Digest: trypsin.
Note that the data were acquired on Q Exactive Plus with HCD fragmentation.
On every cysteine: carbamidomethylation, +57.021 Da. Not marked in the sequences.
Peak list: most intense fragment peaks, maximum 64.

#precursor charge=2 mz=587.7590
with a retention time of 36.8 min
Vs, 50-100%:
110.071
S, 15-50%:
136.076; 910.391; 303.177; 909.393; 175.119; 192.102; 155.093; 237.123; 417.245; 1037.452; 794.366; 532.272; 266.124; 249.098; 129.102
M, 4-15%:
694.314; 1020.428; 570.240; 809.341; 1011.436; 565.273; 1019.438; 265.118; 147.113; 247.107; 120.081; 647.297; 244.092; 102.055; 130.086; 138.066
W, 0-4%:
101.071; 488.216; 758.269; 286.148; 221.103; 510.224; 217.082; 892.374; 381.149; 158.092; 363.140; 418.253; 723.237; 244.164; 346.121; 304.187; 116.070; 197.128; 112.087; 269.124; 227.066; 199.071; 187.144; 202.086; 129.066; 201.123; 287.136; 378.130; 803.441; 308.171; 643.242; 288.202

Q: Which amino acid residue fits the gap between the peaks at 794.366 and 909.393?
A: The separation is 115.027, consistent with aspartate (D) at residue mass 115.027.

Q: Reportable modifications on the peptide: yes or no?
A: No, none.

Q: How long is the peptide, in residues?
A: 9 residues long.

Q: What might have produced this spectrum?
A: HQDFDDLER
Assignment confidence: near certain, 99%

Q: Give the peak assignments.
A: 175.119: y1+ | 417.245: y3+ | 532.272: y4+ | 647.297: y5+ | 794.366: y6+ | 909.393: y7+ | 1037.452: y8+ | 266.124: b2+ | 381.149: b3+ | 643.242: b5+ | 758.269: b6+ | 158.092: y1-NH3+ | 286.148: y2-H2O+ | 287.136: y2-NH3+ | 892.374: y7-NH3+ | 1019.438: y8-H2O+ | 1020.428: y8-NH3+ | 510.224: y8-H2O++ | 249.098: b2-NH3+ | 363.140: b3-H2O+ | 244.092: internal-QD | 378.130: internal-DFD | 101.071: imm. Q | 102.055: imm. E | 110.071: imm. H | 112.087: imm. R-NH3 | 120.081: imm. F | 910.391: y7+ 13C

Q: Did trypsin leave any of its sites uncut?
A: None.

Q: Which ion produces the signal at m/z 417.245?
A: Peak at m/z 417.245, assigned y3+: the last 3 residues (LER), charge 1+.

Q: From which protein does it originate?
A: Lysine-specific demethylase 4B (KDM4B, O94953), residues 112 to 120.